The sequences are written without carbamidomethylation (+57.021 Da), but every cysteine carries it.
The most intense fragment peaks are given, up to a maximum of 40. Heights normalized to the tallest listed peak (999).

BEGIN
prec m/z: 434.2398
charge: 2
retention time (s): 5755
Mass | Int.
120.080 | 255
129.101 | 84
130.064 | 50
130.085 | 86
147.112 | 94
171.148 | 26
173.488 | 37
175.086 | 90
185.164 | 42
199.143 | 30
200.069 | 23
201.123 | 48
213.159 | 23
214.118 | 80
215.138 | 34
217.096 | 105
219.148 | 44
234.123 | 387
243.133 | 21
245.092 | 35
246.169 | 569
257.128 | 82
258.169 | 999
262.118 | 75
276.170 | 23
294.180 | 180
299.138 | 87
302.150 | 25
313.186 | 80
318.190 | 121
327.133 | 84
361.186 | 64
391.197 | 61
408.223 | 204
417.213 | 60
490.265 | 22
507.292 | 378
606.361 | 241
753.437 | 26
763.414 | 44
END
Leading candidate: NFVVNFK (99%)
Chemical formula: C42H62N10O10
Error: +0.0 ppm
Source protein: Interferon-induced helicase C domain-containing protein 1 (Ifih1, Q8R5F7)
Order not fixed by the main ion series: N1-F2
Fragment ions: 234.123 -> a2, 507.292 -> y4, 120.080 -> Imm-F, 606.361 -> y5, 408.223 -> y3, 294.180 -> y2, 147.112 -> y1, 130.085 -> y1-NH3, 129.101 -> y1-H2O, 214.118 -> int VN, 313.186 -> int VVN, 262.118 -> b2, 361.186 -> b3, 391.197 -> y3-NH3, 245.092 -> b2-NH3, 199.143 -> int VV, 171.148 -> int VV-CO, 276.170 -> y2-H2O, 490.265 -> y4-NH3

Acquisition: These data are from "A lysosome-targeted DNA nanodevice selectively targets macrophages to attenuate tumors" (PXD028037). Species: Mus musculus. The enzyme used for digestion was trypsin. Note that the data were acquired on Orbitrap Fusion Lumos with HCD fragmentation.